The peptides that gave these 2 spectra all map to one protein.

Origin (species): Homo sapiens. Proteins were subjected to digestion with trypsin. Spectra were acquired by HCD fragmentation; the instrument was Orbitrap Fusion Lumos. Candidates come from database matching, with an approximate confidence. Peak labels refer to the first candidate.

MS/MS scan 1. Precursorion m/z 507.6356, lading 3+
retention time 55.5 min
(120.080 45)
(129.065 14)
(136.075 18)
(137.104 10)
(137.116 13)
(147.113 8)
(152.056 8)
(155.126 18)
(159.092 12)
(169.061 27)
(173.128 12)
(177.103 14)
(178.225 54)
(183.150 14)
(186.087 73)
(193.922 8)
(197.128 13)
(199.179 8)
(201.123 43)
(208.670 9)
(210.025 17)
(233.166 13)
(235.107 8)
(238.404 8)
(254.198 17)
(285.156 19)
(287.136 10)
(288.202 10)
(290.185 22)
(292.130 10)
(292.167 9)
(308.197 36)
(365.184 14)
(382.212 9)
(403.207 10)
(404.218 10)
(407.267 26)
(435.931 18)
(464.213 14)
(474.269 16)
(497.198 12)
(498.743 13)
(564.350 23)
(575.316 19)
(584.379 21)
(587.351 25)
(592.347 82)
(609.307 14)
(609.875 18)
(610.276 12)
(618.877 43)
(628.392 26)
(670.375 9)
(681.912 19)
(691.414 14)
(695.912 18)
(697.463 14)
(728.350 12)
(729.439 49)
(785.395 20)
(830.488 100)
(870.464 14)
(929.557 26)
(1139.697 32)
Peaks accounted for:
830.488 y7
592.347 b6
186.087 b2
729.439 y6
120.080 imm. F
618.877 y11^2+
201.123 VT internal
308.197 PPL internal
1139.697 y10
169.061 b2-NH3
407.267 VPPL internal
929.557 y8
628.392 y5
564.350 a6
285.156 b3
575.316 b6-NH3
155.126 y1
609.875 y11-H2O^2+
254.198 y2
474.269 NFLV internal
691.414 b7
365.184 b4-NH3
464.213 TTNF internal
197.128 VP internal
137.116 y1-H2O
173.128 VT-CO internal
382.212 b4
Candidate: GQVPPLVTTNFLVK(+8)
Confidence in the match: 99%

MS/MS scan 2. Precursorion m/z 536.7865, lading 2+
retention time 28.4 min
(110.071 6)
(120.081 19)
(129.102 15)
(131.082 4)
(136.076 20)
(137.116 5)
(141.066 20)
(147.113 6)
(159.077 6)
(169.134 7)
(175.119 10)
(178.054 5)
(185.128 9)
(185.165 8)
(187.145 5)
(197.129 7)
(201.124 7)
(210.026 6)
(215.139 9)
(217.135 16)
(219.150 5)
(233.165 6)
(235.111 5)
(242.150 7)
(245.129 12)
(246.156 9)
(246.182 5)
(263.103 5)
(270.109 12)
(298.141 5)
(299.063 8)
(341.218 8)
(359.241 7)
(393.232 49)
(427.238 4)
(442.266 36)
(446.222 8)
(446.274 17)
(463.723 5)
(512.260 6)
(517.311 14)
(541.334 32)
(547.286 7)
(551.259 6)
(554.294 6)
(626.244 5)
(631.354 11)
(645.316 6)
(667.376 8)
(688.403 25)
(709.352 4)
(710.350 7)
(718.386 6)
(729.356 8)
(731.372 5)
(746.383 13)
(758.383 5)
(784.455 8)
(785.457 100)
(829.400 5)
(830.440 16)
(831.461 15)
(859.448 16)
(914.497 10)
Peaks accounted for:
785.457 y7
393.232 y7^2+
442.266 y4
541.334 y5
688.403 y6
141.066 b2-H2O
120.081 imm. F
217.135 PF-CO internal
270.109 b3-H2O
245.129 PF internal
914.497 y8
185.128 y1
341.218 y3
201.124 VT internal
159.077 b2
131.082 a2
Candidate: GTEPFVTGVR(+10)
Confidence in the match: 99%

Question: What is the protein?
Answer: Protein transport protein Sec24C (SEC24C, P53992).

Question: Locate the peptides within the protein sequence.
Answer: GTEPFVTGVR (341-350), GQVPPLVTTNFLVK (351-364).

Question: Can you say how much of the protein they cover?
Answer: 2% coverage, from 24 of 1094 residues.